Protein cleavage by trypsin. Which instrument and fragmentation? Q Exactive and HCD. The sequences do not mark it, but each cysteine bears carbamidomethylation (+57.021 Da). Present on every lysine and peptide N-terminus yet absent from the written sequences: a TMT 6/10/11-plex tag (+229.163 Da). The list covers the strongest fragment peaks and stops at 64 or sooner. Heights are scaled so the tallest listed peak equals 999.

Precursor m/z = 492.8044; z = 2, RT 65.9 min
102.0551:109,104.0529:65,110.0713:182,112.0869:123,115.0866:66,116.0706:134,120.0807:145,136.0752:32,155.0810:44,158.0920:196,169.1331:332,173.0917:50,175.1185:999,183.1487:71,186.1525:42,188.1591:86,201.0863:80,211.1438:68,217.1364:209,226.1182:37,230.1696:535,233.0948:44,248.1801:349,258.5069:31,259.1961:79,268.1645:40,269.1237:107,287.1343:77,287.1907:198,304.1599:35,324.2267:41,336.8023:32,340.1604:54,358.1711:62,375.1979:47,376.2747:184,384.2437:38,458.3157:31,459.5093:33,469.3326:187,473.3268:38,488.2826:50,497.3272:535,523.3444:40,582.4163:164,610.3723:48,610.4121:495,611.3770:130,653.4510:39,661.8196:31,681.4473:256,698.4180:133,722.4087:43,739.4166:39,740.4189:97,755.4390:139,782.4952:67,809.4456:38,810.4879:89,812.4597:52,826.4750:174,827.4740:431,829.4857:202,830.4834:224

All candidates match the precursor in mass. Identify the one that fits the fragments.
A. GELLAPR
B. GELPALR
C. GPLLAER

Result: C, GPLLAER. Matched b and y ions stand at 4 for A, 4 for B and 11 for C.

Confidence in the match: 99%
Annotated peaks:
- 175.12: y1
- 230.17: whole tag
- 497.33: b3
- 610.41: b4
- 681.45: b5
- 287.19: b1
- 158.09: y1-NH3
- 469.33: a3
- 582.42: a4
- 698.42: y6
- 112.09: imm. R-NH3
- 102.06: imm. E
- 810.49: b6
- 259.20: a1
- 287.13: y2-NH3
- 782.50: a6
- 358.17: y3-NH3
- 488.28: y4
- 375.20: y3
- 324.23: internal-PLL
- 653.45: a5
- 384.24: b2
- 304.16: y2